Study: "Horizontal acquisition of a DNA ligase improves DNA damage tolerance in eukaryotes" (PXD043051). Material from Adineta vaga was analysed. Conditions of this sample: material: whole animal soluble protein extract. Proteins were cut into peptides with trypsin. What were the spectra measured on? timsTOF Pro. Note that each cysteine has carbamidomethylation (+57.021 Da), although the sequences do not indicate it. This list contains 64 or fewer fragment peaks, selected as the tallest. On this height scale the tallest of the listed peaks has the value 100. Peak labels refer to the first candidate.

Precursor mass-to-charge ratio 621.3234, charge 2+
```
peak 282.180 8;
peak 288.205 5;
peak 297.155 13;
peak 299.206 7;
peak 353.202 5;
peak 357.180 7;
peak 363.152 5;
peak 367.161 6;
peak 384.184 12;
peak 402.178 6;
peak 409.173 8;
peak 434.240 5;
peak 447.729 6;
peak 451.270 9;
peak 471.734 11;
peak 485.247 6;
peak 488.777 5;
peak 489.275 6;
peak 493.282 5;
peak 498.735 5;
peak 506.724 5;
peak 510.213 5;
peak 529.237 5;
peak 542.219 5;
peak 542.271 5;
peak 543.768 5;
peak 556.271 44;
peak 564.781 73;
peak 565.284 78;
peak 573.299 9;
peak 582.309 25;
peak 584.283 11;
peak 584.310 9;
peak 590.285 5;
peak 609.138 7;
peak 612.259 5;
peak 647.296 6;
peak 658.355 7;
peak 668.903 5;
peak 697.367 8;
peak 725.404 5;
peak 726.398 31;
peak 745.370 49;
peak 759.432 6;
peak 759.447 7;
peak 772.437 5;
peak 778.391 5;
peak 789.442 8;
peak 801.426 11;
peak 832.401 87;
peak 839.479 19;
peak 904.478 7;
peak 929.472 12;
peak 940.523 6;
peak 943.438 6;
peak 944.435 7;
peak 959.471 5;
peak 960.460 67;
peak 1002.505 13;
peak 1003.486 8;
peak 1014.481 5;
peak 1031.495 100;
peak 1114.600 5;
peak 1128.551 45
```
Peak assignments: y2 at 288.205, y3 at 451.270, y4 at 582.309, y5 at 745.370, y6 at 832.401, y7 at 960.460, y8 at 1031.495, y9 at 1128.551, y9++ at 564.781, b3 at 282.180, y3-NH3 at 434.240, y4-NH3 at 565.284, y7-NH3 at 943.438, y7-H2O++ at 471.734, y8-NH3 at 1014.481, y9-NH3++ at 556.271, internal-PAQ at 297.155
Suggested sequence: IPAQSYMYLR (confidence 99%)
Mods: none
Measured neutral mass: 1240.632 Da
Residues the ladder does not order: L9-R10